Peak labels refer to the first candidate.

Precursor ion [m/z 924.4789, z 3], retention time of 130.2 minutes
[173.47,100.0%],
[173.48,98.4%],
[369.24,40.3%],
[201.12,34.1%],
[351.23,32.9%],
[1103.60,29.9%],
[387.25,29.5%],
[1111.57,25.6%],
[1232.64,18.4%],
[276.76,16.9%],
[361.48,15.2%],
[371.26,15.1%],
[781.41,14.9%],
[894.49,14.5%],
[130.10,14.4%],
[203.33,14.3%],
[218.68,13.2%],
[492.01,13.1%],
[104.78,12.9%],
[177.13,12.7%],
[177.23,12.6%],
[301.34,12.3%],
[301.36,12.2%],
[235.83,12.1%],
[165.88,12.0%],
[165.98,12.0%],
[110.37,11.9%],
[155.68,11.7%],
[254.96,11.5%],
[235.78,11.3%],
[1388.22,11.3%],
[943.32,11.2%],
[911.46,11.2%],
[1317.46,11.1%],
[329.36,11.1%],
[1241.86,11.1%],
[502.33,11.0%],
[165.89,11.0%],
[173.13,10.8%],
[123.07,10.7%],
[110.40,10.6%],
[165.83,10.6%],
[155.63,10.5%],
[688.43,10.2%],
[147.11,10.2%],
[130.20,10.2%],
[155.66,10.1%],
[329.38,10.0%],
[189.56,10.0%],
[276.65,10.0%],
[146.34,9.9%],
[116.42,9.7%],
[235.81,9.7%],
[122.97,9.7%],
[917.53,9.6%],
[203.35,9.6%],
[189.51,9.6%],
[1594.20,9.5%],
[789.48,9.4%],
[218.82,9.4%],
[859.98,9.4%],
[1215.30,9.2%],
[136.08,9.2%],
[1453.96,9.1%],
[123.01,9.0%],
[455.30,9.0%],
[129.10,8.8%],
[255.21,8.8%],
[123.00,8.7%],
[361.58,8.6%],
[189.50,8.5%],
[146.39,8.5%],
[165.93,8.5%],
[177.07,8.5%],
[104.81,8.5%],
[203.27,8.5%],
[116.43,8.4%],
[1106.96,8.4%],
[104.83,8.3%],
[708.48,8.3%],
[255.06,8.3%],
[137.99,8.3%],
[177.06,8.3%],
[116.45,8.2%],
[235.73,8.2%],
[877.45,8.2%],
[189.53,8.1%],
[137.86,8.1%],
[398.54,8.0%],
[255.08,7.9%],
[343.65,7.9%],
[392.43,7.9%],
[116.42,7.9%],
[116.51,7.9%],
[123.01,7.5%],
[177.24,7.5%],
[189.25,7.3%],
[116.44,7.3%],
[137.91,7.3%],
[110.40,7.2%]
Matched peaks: 201.12 b2+, 1103.60 y10+, 1111.57 b10+, 1232.64 y11+, 781.41 y14++, 502.33 y4+, 173.13 a2+, 688.43 y6+, 147.11 y1+, 917.53 y8+, 789.48 y7+, 129.10 y1-H2O+
Top candidate: SLVDKPEDVQVTEVEGEQTSVLELK
Chance of being right: 90%
Modifications: none
Formula: C119H199N29O46
Monoisotopic mass: 2770.4124 Da
Error: +0.9 ppm
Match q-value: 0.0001
Precursor neutral mass: 2770.415 Da
Order not fixed by the main ion series: S1-L2, V3-Q10, T12-V14, G16-E17, S20-V21, L22-L24

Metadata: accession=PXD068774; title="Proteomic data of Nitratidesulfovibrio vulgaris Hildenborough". Sampled organism(s): Nitratidesulfovibrio vulgaris str. Hildenborough. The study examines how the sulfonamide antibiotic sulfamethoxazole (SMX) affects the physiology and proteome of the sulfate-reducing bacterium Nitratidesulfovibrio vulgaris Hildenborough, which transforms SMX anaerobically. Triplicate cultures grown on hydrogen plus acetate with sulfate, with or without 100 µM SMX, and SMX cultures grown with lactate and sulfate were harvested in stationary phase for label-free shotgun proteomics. Cell pellets freeze-thaw lysed, deoxycholate, DTT/IAA, in-solution trypsin digestion, BSA spike, C18 ziptip desalting; nanoLC C18 120-min gradient, Orbitrap Fusion positive mode, CID MS2 in ion trap, label-free. Experimental condition: strain: Hildenborough DSM 644; material: whole cell pellet; treatment: no sulfamethoxazole; dose: 0 µM; medium: hydrogen, acetate, sulfate; time: day 31, late stationary phase; extract: tryptic digest of crude extract. The peptides result from digestion with trypsin. MS/MS on Orbitrap Fusion, fragmentation by HCD.